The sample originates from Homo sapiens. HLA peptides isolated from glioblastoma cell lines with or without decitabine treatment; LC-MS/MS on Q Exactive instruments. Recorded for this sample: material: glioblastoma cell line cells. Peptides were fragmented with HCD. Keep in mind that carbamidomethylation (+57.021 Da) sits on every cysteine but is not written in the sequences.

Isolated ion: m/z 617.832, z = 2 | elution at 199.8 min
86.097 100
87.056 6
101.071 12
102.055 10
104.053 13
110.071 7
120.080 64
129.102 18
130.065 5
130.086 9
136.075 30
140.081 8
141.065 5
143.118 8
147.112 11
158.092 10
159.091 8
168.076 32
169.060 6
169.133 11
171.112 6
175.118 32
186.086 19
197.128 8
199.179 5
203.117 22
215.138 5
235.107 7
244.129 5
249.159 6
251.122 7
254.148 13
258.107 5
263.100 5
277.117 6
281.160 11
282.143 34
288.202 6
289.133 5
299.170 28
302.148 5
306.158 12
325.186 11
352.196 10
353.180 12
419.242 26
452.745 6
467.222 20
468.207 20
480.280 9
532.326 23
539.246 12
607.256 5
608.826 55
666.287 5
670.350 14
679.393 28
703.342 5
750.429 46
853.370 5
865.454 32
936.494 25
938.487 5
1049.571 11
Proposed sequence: QGLADAFILMR
Confidence: confident, 99%
Source protein: Ribonucleoside-diphosphate reductase large subunit (RRM1, P23921); Species: Homo sapiens; Observed mass: 1233.649 Da; Residues whose order the peaks leave open: Q1-G2
Fragment annotation: {"L/I immonium": 86.097, "a1": 101.071, "M immonium": 104.053, "F immonium": 120.080, "int GL-28": 143.118, "a2": 158.092, "b2-18": 168.076, "b2-17": 169.060, "int GL": 171.112, "y1": 175.118, "b2": 186.086, "int ADA": 258.107, "b3-18": 281.160, "b3-17": 282.143, "y2-17": 289.133, "b3": 299.170, "y2": 306.158, "b4-18": 352.196, "b4-17": 353.180, "y3": 419.242, "b5-18": 467.222, "b5-17": 468.207, "y4": 532.326, "b6-17": 539.246, "precursor-18^2": 608.826, "y5": 679.393, "b7": 703.342, "y6": 750.429, "y7": 865.454, "y8": 936.494, "y9": 1049.571}